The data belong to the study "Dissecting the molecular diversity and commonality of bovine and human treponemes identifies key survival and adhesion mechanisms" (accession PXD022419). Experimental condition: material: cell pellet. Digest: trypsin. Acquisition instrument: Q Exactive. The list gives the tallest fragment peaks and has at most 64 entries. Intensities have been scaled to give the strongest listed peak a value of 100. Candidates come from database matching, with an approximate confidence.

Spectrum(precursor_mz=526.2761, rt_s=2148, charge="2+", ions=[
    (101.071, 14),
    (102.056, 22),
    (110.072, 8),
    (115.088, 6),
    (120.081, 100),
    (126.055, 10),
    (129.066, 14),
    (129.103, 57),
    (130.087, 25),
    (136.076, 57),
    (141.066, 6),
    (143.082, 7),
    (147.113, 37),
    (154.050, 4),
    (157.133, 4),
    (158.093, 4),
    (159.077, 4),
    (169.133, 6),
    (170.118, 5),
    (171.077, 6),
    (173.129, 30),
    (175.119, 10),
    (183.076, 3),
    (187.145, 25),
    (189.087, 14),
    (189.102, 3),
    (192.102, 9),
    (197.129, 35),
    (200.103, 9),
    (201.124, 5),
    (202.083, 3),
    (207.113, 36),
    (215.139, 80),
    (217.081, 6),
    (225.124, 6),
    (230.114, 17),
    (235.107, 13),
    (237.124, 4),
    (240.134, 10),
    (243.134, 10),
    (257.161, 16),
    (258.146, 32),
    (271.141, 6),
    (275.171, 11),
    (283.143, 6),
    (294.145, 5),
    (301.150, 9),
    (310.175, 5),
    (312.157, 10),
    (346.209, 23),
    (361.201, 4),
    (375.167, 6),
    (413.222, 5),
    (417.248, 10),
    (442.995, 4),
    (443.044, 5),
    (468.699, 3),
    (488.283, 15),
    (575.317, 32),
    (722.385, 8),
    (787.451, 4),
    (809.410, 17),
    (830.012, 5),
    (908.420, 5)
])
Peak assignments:
- 147.113: y(1)
- 275.171: y(2)
- 346.209: y(3)
- 417.248: y(4)
- 488.283: y(5)
- 575.317: y(6)
- 722.385: y(7)
- 809.410: y(8)
- 243.134: b(2)
- 129.103: y(1)-18
- 130.087: y(1)-17
- 257.161: y(2)-18
- 258.146: y(2)-17
- 225.124: b(2)-18
- 312.157: b(3)-18
- 102.056: a(1)
- 215.139: a(2)
- 115.088: int. AA-28
- 141.066: int. SA-18
- 143.082: int. AA
- 159.077: int. SA
- 173.129: int. LS-28
- 200.103: int. AQ
- 201.124: int. LS
- 207.113: int. SF-28
- 230.114: int. SAA
- 235.107: int. SF
- 271.141: int. AAQ
- 301.150: int. SAAA
- 101.071: immonium Q
- 120.081: immonium F
ID: ELSFSAAAQK (prob. 0.99)
Chemical formula: C46H74N12O16 | Theoretical neutral mass: 1050.5346 Da | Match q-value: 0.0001 | Source protein: Branched-chain amino acid ABC transporter permease (FUT82_10785, A0A0B7GWK1) | Protein positions: 308-317